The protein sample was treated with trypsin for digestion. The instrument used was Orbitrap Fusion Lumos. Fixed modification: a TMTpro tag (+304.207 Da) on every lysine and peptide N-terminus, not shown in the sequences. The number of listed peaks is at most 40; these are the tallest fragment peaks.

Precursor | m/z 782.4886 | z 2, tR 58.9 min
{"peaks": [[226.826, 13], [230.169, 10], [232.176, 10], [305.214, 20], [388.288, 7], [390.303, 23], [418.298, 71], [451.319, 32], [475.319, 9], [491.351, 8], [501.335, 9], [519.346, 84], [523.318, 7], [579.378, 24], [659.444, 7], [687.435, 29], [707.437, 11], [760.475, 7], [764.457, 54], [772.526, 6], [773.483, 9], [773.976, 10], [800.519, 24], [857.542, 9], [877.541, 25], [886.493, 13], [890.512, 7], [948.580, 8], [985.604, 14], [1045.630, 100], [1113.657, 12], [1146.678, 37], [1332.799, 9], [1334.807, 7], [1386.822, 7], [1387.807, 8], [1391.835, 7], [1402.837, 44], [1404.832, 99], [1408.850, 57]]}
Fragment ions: 451.32: y1+ +K, 579.38: y2+ +Q, 707.44: y3+ +Q, 764.46: y4+ +G, 877.54: y5+ +L, 948.58: y6+ +A, 1045.63: y7+ +P, 523.32: y7++, 1146.68: y8+ +T, 418.30: b1+ +L, 519.35: b2+ +T, 687.44: b4+ +PA, 800.52: b5+ +L, 857.54: b6+ +G, 985.60: b7+ +Q, 1113.66: b8+ +Q, 501.34: b2-H2O+, 390.30: a1+, 491.35: a2+, 659.44: a4+, 772.53: a5+, 773.48: prec-H2O++, 773.98: prec-NH3++, 305.21: whole tag
Best match: LTPALGQQK
Chance of being right: 0.99
Runners-up: -
PTMs: only the fixed ones | Calculated mass: 1562.9641 Da | Precursor error: -0.9 ppm | Bond coverage: 8 of 8 | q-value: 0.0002